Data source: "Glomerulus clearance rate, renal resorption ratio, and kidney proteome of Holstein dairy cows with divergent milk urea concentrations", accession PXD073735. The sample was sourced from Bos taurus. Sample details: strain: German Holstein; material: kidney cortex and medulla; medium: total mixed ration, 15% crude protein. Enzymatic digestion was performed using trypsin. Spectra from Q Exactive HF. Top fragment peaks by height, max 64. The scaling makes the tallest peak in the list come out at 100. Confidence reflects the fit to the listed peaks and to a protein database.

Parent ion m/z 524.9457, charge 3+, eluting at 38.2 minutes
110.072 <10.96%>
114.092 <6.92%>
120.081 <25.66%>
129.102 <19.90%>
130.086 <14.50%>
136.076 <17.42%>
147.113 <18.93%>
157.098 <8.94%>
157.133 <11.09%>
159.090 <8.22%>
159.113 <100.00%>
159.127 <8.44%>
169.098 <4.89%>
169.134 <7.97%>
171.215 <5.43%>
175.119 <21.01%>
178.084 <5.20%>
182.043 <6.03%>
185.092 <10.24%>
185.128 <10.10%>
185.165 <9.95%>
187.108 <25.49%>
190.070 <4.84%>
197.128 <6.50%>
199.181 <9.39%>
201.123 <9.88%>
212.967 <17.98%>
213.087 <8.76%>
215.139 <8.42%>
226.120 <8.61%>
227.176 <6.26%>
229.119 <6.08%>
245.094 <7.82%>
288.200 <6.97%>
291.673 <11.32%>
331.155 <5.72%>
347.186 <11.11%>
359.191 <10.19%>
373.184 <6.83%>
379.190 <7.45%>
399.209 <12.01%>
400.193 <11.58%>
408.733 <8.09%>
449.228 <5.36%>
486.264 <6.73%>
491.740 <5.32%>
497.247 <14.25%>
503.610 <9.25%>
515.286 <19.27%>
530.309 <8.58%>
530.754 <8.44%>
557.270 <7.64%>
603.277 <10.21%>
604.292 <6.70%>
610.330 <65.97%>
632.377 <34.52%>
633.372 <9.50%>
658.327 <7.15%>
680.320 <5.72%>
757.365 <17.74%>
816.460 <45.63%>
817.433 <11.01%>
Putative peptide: NREPLM[+15.9949]PSPQFIK (almost certain)
PTMs: oxidation on M6
Elemental formula: C70H113N19O20S
Theoretical neutral mass: 1571.8130 Da
Matched intensity: 37%
Bond coverage: 6 of 12
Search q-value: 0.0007
From protein: Mitochondrial import receptor subunit TOM70 (TOMM70, Q08E34)
Order not shown by the fragments: N1-E3, P7-S8, P9-I12
Labelled peaks:
110.072 <10.96%> none
114.092 <6.92%> none
120.081 <25.66%> imm. F
129.102 <19.90%> y1-H2O
130.086 <14.50%> y1-NH3
136.076 <17.42%> none
147.113 <18.93%> y1
157.098 <8.94%> none
157.133 <11.09%> none
159.090 <8.22%> none
159.113 <100.00%> none
159.127 <8.44%> none
169.098 <4.89%> none
169.134 <7.97%> none
171.215 <5.43%> none
175.119 <21.01%> none
178.084 <5.20%> none
182.043 <6.03%> none
185.092 <10.24%> none
185.128 <10.10%> none
185.165 <9.95%> none
187.108 <25.49%> none
190.070 <4.84%> none
197.128 <6.50%> none
199.181 <9.39%> none
201.123 <9.88%> none
212.967 <17.98%> none
213.087 <8.76%> none
215.139 <8.42%> none
226.120 <8.61%> none
227.176 <6.26%> none
229.119 <6.08%> none
245.094 <7.82%> none
288.200 <6.97%> none
291.673 <11.32%> none
331.155 <5.72%> none
347.186 <11.11%> none
359.191 <10.19%> none
373.184 <6.83%> internal-PQF
379.190 <7.45%> b6²⁺
399.209 <12.01%> none
400.193 <11.58%> b3
408.733 <8.09%> y7²⁺
449.228 <5.36%> none
486.264 <6.73%> none
491.740 <5.32%> none
497.247 <14.25%> b4
503.610 <9.25%> p-CH4SO³⁺
515.286 <19.27%> none
530.309 <8.58%> none
530.754 <8.44%> none
557.270 <7.64%> internal-PSPQF
603.277 <10.21%> none
604.292 <6.70%> none
610.330 <65.97%> b5
632.377 <34.52%> y5
633.372 <9.50%> none
658.327 <7.15%> none
680.320 <5.72%> none
757.365 <17.74%> b6
816.460 <45.63%> y7
817.433 <11.01%> none